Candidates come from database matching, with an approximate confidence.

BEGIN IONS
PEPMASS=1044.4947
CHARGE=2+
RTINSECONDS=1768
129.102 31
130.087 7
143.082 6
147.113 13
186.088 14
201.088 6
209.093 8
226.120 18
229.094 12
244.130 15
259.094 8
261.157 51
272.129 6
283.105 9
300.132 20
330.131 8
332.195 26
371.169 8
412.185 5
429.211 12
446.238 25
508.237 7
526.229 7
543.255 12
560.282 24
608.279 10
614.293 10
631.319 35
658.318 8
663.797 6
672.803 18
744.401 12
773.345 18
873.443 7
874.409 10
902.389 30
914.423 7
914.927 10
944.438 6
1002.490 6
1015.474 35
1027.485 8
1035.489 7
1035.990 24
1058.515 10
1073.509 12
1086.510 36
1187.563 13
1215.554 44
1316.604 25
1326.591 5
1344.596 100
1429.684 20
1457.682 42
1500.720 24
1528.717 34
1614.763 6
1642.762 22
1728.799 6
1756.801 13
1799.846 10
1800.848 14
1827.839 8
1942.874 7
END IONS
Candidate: AAETERDELAEEIANNANK
Certainty: 0.99
Competing matches: none found
Theoretical neutral mass: 2086.9767 Da
Mass error: -0.9 ppm
Backbone bonds with an ion: 14 of 18
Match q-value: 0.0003
Stretches of unproven order: E3-R6
What each peak is: 147.113 [y1], 261.157 [y2], 332.195 [y3], 446.238 [y4], 560.282 [y5], 631.319 [y6], 744.401 [y7], 873.443 [y8], 1002.490 [y9], 143.082 [b2], 658.318 [b6], 773.345 [b7], 902.389 [b8], 1015.474 [b9], 508.237 [b9^2+], 1086.510 [b10], 1215.554 [b11], 608.279 [b11^2+], 1344.596 [b12], 672.803 [b12^2+], 1457.682 [b13], 1528.717 [b14], 1642.762 [b15], 1756.801 [b16], 1827.839 [b17], 914.423 [b17^2+], 129.102 [y1-H2O], 130.087 [y1-NH3], 429.211 [y4-NH3], 543.255 [y5-NH3], 614.293 [y6-NH3], 1799.846 [y16-NH3], 1326.591 [b12-H2O], 663.797 [b12-H2O^2+], 244.130 [a3], 1058.515 [a10], 1187.563 [a11], 1316.604 [a12], 1429.684 [a13], 1500.720 [a14], 1614.763 [a15], 1728.799 [a16], 1035.489 [precursor-H2O^2+], 1035.990 [precursor-NH3^2+], 186.088 [int. AN], 201.088 [int. AE], 229.094 [int. NN], 259.094 [int. EE], 300.132 [int. ANN], 330.131 [int. AEE], 371.169 [int. ANNA], 914.927 [b17^2+ iso1], 1800.848 [y16-NH3 iso1]

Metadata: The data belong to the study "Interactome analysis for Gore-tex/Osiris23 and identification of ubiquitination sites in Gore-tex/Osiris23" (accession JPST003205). Organism(s): Drosophila melanogaster. S2 cells transfected with HA- or Flag-tagged Gox; RIPA lysis; immunoprecipitation with antibody magnetic beads; digestion; nanoLC C18 with LTQ-Orbitrap Velos Pro (CID, experiment 1) or Orbitrap Eclipse with Aurora column (HCD, experiments 2-3), data-dependent. Conditions of this sample: strain: Schneider 2 (S2) cells; material: cultured cells; medium: Sf-900II serum-free medium. Protease used: trypsin.